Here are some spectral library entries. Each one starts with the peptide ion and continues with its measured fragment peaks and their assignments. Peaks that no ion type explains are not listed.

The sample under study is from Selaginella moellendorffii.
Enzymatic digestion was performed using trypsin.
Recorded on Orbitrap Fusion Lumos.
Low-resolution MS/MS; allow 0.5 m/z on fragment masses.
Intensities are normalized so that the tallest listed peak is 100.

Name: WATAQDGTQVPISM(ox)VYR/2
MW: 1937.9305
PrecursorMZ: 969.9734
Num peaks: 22
671.44 7 y5
673.50 4 b6
881.66 100 y7
882.72 24 y7 13C
941.73 9 b9-H2O
942.76 10 b9-NH3
943.76 6 b9-NH3 13C
980.82 9 y8
981.74 4 y8 13C
1040.68 21 b10-H2O
1058.72 30 b10
1059.70 11 b10 13C
1108.80 7 y9
1109.74 6 y9 13C
1209.83 3 y10
1266.97 12 y11
1267.98 4 y11 13C
1382.05 14 y12
1383.20 6 y12 13C
1510.06 3 y13
1511.12 3 y13 13C
1580.93 3 y14
Confidence: high

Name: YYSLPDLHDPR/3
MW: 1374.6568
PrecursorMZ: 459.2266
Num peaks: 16
272.30 41 y2
299.24 25 a2
319.40 7 y5 2+
327.22 19 b2
414.30 2 b3
425.54 8 y7 2+
509.38 3 b4-H2O
510.32 1 b4-H2O 13C
525.61 100 y9 2+
544.12 27 b9-H2O 2+
553.09 43 b9 2+
607.19 9 y10 2+
739.52 3 b6
740.57 1 b6 13C
752.52 6 y6
753.59 2 y6 13C
Confidence: high

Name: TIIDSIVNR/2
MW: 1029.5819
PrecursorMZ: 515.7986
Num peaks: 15
187.28 12 a2
215.18 14 b2
289.28 4 y2
328.30 5 b3
388.28 11 y3
443.26 9 b4
501.42 7 y4
530.51 3 b5
588.38 11 y5
643.53 7 b6
703.54 28 y6
704.53 10 y6 13C
742.37 6 b7
816.63 100 y7
817.63 41 y7 13C
Confidence: high

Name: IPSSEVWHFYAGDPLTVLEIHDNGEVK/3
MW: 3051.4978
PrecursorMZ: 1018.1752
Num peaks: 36
546.49 28 y5
661.54 31 y6
677.77 18 y12 2+
745.76 33 b13 2+
780.63 13 y7-H2O
782.84 100 y14 2+
794.24 18 b14 2+
798.62 79 y7
850.71 19 b15 2+
868.85 24 y16 2+
911.68 55 y8
912.74 33 y8 13C
936.79 46 b8 or b25 3+
948.50 34 y25 3+
950.68 23 b17 2+
980.97 95 y26 3+
1040.80 68 y9
1041.83 32 y9 13C
1059.45 39 y19 2+
1072.01 27 b19 2+
1083.81 22 b9
1084.81 19 b9 13C
1153.88 81 y10
1154.82 46 y10 13C
1197.10 31 b21 2+
1246.88 22 b10
1247.94 18 b10 13C
1252.94 43 y11
1270.62 29 y22 2+
1311.54 14 b23 2+
1353.99 42 y12
1355.11 21 y12 13C
1489.97 99 b13
1491.03 69 b13 13C
1564.17 35 y14
1565.19 29 y14 13C
Confidence: high